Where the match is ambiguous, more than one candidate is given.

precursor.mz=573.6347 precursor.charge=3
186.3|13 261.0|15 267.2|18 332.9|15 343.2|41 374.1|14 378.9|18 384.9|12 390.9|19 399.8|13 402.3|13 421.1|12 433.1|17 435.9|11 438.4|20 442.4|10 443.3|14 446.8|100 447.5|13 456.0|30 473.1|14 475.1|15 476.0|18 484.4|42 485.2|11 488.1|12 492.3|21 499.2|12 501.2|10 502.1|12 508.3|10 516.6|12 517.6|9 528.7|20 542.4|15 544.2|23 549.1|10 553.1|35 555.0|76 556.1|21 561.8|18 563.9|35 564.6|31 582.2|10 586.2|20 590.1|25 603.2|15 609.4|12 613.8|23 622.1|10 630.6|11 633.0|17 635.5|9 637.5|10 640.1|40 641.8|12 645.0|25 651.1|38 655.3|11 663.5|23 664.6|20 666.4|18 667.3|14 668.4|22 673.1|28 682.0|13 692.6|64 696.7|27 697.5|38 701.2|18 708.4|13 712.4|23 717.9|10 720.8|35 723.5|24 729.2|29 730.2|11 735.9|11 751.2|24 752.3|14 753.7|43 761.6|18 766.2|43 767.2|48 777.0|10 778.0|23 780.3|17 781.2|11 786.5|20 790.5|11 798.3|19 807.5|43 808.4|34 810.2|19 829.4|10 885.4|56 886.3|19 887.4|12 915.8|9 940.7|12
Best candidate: HANIGFGTIGFETLNK (almost certain)
Modified residues: none; Theoretical neutral mass: 1717.8788 Da; Precursor mass error: +2.0 ppm; Share of listed intensity explained: 7%; From protein: Probable endonuclease 4 (nfo, A0A2T5IKC3); Position in protein: 220-235; Taxon: Trichococcus patagoniensis; Observed mass: 1717.882 Da
Annotation: y3 at 374.1, b6 at 640.1, b8 at 798.3, b8++ at 399.8, b9++ at 456.0, y4 or b5-H2O at 475.1, y11++ or b12-H2O++ at 613.8

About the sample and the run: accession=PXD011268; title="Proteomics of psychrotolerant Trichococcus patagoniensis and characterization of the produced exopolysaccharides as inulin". Taxon: Trichococcus patagoniensis. Sample details: strain: DSM 18806T; material: cells; treatment: growth at 30 °C; extract: French press lysate, in-gel tryptic digest; fraction: gel slice c. Proteolysis was carried out with trypsin. Spectra were recorded on LTQ Orbitrap using CID fragmentation. Fragment m/z values are accurate only to about 0.5.